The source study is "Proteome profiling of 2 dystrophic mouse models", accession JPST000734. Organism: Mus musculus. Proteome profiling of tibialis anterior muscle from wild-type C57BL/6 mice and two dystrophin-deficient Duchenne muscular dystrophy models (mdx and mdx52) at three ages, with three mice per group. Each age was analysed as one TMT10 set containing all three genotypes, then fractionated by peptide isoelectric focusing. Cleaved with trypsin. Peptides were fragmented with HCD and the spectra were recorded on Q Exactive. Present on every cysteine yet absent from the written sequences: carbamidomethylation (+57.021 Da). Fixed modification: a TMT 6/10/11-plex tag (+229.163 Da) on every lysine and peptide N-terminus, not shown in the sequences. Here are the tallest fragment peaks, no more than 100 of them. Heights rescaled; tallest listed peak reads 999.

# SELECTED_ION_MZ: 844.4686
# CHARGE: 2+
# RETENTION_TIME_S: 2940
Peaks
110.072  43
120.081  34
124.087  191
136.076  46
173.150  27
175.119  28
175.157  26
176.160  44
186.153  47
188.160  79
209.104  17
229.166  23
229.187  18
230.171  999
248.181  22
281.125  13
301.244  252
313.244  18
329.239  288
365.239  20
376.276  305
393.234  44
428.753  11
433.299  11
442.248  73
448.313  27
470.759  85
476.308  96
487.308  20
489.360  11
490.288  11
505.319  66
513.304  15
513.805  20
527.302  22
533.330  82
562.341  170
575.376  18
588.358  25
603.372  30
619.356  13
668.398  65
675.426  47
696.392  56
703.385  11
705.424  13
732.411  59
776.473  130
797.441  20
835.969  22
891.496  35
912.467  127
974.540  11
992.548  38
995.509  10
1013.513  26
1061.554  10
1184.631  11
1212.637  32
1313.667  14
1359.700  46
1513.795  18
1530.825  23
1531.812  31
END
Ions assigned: 120.081 (immonium F), 136.076 (immonium Y), 230.171 (whole tag), 301.244 (a1), 329.239 (b1), 376.276 (y1), 448.313 (a2), 476.308 (b2), 487.308 (y2-H2O), 505.319 (y2), 533.330 (b3), 562.341 (y3), 668.398 (a4), 675.426 (y4), 696.392 (b4), 776.473 (y5), 797.441 (b5), 891.496 (y6), 912.467 (b6), 974.540 (y7-H2O), 992.548 (y7), 995.509 (b7-H2O), 1013.513 (b7), 1212.637 (y9), 1359.700 (y10)
Putative IDs:
- VFGYTDTLGEK - 99%
Modified residues: only the fixed ones
Elemental formula: C72[13C]8H124N14[15N]2O23
Precursor mass error: -0.5 ppm
Share of listed intensity explained: 71%
Backbone bonds with an ion: 10 of 10
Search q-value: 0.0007
Order not fixed by the main ion series: none